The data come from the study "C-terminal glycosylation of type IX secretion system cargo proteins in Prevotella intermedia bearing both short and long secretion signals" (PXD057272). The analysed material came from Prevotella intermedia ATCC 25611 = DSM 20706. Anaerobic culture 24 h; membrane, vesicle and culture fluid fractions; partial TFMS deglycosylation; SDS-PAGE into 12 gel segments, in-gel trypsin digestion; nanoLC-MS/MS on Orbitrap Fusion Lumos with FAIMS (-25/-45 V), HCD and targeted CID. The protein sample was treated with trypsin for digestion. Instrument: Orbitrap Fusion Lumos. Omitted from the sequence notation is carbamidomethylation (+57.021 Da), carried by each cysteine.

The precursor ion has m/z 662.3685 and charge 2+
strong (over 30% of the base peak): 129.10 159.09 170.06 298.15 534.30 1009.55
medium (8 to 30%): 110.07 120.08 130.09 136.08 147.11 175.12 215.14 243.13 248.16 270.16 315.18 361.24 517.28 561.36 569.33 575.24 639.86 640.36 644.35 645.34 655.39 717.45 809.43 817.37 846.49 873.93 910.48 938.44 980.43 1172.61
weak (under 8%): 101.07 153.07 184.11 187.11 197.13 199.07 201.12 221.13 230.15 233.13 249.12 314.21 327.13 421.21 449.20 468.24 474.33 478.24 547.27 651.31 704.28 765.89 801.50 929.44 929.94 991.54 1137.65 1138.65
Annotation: 129.10 = y1-H2O, 130.09 = y1-NH3, 136.08 = imm Y, 147.11 = y1, 159.09 = imm W, 230.15 = y2-H2O, 248.16 = y2, 298.15 = b2-NH3, 314.21 = int. SLL, 315.18 = b2, 361.24 = y3, 421.21 = int. KYE, 449.20 = int. YEGV, 474.33 = y4, 478.24 = b3, 561.36 = y5, 569.33 = y10(2+), 717.45 = y7, 846.49 = y8, 991.54 = y9-H2O, 1009.55 = y9, 1137.65 = y10, 1138.65 = y10 13C
Possible peptides:
1. WKYEGVSLLTK: 99%
Modifications: none; Elemental formula: C63H98N14O17; Calculated monoisotopic mass: 1322.7234 Da; Error: -0.7 ppm; Share of listed intensity explained: 50%; Bond coverage: 9 of 10; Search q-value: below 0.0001; Precursor neutral mass: 1322.722 Da; Order not shown by the fragments: G5-V6